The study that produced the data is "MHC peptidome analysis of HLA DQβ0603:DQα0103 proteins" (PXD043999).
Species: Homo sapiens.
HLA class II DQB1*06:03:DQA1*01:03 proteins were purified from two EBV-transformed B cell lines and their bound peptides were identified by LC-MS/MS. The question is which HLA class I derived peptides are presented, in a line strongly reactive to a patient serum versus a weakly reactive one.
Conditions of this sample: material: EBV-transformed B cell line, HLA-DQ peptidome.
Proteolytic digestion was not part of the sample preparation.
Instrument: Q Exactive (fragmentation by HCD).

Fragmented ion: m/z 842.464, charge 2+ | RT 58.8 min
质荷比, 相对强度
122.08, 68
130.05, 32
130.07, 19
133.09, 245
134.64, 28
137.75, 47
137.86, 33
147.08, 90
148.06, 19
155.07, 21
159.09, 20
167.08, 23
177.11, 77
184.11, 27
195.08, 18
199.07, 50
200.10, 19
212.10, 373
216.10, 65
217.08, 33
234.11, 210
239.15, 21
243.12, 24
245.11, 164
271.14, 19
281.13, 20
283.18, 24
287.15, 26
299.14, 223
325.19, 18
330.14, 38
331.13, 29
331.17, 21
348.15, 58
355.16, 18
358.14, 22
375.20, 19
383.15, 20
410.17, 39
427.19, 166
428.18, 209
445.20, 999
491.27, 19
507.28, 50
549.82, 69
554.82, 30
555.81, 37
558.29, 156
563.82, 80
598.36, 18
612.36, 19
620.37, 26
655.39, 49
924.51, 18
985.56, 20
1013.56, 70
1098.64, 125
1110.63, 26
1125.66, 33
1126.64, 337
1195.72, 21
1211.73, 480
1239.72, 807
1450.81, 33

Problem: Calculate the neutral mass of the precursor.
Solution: Taking the proton mass 1.00728 off the m/z and then multiplying by 2 gives 1682.913 Da.

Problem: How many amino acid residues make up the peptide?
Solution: It contains 14 residues.

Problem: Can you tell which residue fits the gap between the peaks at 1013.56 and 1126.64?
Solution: It works out to 113.08, which fits leucine or isoleucine (L/I) (residue mass 113.08).

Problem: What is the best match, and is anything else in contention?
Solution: IRKQEWTAIIPNSQ (99%)

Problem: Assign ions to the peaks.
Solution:
m/z 147.08: y1
m/z 234.11: y2
m/z 348.15: y3
m/z 445.20: y4
m/z 558.29: y5
m/z 655.39: b5
m/z 1013.56: b8
m/z 507.28: b8^2+
m/z 1126.64: b9
m/z 563.82: b9^2+
m/z 1239.72: b10
m/z 620.37: b10^2+
m/z 1450.81: b12
m/z 130.05: y1-NH3
m/z 216.10: y2-H2O
m/z 217.08: y2-NH3
m/z 330.14: y3-H2O
m/z 331.13: y3-NH3
m/z 427.19: y4-H2O
m/z 428.18: y4-NH3
m/z 924.51: b7-H2O
m/z 554.82: b9-H2O^2+
m/z 985.56: a8
m/z 1098.64: a9
m/z 1211.73: a10
m/z 184.11: int(PN-CO)
m/z 212.10: int(PN)
m/z 281.13: int(PNS-H2O)
m/z 299.14: int(PNS)
m/z 325.19: int(IPN)
m/z 159.09: imm(W)

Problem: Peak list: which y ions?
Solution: y1, y2, y3, y4 and y5.

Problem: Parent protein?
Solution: T-cell immunomodulatory protein (ITFG1, Q8TB96), residues 528 to 541.

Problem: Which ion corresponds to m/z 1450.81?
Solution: m/z 1450.81 is identified as b12, representing the first 12 residues (IRKQEWTAIIPN), charge 1+.